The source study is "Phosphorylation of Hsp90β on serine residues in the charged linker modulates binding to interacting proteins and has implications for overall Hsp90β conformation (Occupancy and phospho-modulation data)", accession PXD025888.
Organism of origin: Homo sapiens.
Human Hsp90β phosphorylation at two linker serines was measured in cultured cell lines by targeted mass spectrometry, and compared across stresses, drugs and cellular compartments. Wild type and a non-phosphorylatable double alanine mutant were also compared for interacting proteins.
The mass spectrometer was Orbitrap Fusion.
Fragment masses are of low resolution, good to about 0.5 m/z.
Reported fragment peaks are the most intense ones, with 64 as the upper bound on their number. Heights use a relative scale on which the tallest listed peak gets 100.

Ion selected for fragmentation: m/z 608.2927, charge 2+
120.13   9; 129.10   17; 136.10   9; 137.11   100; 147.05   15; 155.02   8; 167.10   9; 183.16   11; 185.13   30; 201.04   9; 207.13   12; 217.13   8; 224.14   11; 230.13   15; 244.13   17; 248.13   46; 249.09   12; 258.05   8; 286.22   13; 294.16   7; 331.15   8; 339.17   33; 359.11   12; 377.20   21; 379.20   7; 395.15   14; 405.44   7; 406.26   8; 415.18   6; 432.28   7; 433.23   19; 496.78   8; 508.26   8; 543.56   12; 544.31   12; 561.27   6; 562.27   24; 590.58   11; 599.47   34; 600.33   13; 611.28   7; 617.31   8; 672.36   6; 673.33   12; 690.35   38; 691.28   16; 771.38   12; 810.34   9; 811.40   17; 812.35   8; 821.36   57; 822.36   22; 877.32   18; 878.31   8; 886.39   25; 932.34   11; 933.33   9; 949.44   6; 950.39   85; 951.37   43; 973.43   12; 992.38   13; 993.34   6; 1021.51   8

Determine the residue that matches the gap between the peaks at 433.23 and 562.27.
It works out to 129.04, which fits glutamate (E) (residue mass 129.04).

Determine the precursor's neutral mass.
The neutral mass is 1214.571 Da, from (m/z − 1.00728) × 2.

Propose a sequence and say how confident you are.
EK[+8.0142]EMQEFTR[+10.0083] - 99%

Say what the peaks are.
120.13 = immonium F | 167.10 = y1-H2O | 185.13 = y1 | 248.13 = b2-H2O | 286.22 = y2 | 377.20 = b3-H2O | 395.15 = b3 | 415.18 = y3-H2O | 433.23 = y3 | 508.26 = b4-H2O | 562.27 = y4 | 599.47 = precursor-H2O^2 | 672.36 = y5-H2O | 673.33 = y5-NH3 | 690.35 = y5 | 691.28 = y5+i | 821.36 = y6 | 822.36 = y6+i | 950.39 = y7 | 951.37 = y7+i

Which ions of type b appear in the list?
b3.

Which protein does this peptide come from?
HIRA-interacting protein 3 (HIRIP3, Q9BW71), residues 4 to 12.

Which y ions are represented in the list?
y1, y2, y3, y4, y5, y6 and y7.